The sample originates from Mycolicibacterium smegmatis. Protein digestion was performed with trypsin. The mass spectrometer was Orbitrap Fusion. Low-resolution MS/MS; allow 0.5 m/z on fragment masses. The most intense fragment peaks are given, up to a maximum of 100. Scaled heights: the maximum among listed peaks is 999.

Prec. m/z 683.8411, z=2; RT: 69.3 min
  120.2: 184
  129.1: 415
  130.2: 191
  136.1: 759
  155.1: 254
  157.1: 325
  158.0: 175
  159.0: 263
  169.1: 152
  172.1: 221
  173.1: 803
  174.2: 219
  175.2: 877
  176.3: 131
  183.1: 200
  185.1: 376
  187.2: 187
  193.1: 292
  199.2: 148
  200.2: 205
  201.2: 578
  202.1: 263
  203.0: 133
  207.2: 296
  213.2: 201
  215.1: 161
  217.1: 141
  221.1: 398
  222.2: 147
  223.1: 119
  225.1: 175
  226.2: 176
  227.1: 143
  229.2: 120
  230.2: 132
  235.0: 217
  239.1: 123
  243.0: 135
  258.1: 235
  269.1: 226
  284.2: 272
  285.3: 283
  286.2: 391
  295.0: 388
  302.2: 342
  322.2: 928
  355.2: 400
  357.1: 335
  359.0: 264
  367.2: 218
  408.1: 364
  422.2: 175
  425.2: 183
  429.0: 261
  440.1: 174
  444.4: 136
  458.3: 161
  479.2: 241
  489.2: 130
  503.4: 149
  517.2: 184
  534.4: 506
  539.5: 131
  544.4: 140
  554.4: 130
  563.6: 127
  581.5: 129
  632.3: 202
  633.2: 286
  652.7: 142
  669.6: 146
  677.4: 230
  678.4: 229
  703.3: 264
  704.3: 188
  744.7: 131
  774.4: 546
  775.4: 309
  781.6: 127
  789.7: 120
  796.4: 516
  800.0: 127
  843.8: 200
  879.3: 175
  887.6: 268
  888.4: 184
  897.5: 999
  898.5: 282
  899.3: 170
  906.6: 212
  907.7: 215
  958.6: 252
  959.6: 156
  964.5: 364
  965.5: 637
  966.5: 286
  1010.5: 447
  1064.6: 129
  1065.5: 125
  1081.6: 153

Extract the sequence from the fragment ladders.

The precursor m/z of 683.8411 at charge 2+ translates to a neutral mass of 1365.668 Da.

Beginning at water plus a proton (19.018), read the y ions from the C-terminus:
y1 175.2: +156.2 = R
y2 322.2: +147.0 = F
y4 534.4: +212.2 = a gap (could be D + P, or L/I + V, in either order)
y5 633.2: +98.8 = V
y6 796.4: +163.2 = Y
y7 897.5: +101.1 = T
y8 1010.5: +113.0 = L/I
y9 1081.6: +71.1 = A
Going from the last y ion to the whole peptide (MH+): 285.1 = a gap (could be E + R, or V + W, in either order)

b series, N-terminal residue first, counted from a proton (1.007):
b2 172.1: +171.1 = a gap (could be G + N, in either order)
b3 286.2: +114.1 = N
b4 357.1: +70.9 = A

From these steps alone: [171.1 Da]NALTYV[212.2 Da]FR. L stands for leucine or isoleucine, which have the same mass.

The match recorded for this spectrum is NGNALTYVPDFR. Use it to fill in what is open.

The gap of 171.1 is NG, calculated 171.064.
The gap of 212.2 is PD, calculated 212.080.
Calculated mass 1365.668 Da; observed 1365.668 Da.

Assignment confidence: firm, 99%
Fragment ions:
Imm-F: 120.2
Imm-Y: 136.1
b_2-NH3: 155.1
y_1-H2O: 157.1
b_2: 172.1
y_1: 175.2
a_3: 258.1
b_3-NH3: 269.1
b_3: 286.2
y_2: 322.2
b_4: 357.1
y_4: 534.4
y_5: 633.2
y_6: 796.4
y_7: 897.5
y_7 isotope: 898.5
y_8: 1010.5
y_9-NH3: 1064.6
y_9: 1081.6